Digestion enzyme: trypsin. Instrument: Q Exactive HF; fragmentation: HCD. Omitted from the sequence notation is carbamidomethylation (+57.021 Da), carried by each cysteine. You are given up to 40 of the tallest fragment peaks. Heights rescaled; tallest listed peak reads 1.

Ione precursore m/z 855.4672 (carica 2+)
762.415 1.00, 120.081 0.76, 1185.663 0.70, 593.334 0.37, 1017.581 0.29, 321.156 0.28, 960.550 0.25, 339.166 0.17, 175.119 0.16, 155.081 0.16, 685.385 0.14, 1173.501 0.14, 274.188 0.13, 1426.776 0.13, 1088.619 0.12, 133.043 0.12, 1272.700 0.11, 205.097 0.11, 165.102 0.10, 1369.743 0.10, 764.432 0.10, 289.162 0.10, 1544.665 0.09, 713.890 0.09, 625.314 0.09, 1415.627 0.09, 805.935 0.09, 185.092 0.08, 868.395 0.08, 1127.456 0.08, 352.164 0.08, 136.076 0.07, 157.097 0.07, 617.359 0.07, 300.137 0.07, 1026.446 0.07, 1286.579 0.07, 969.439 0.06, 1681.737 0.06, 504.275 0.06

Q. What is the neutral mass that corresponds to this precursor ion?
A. In daltons, 1708.920, from (m/z − 1.00728) × 2.

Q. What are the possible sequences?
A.
#1 VSPGPSPAGPVFLTEVR - very high

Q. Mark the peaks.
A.
  120.081 F immonium
  155.081 internal PG
  157.097 internal SP-CO
  175.119 y1
  185.092 internal SP
  274.188 y2
  339.166 internal SPGP
  504.275 y4
  593.334 y11^2
  617.359 y5
  685.385 y13^2
  713.890 y14^2
  762.415 y15^2
  764.432 y6
  805.935 y16^2
  960.550 y8
  1017.581 y9
  1088.619 y10
  1185.663 y11
  1272.700 y12
  1369.743 y13
  1426.776 y14

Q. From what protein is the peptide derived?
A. Laminin subunit gamma-3 (LAMC3, Q9Y6N6), residues 639 to 655.

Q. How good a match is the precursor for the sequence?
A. Against the calculated m/z of 855.4647, the error is +2.9 ppm.

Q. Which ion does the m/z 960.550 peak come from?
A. m/z 960.550 is y8: the last 8 residues (PVFLTEVR), charge 1+.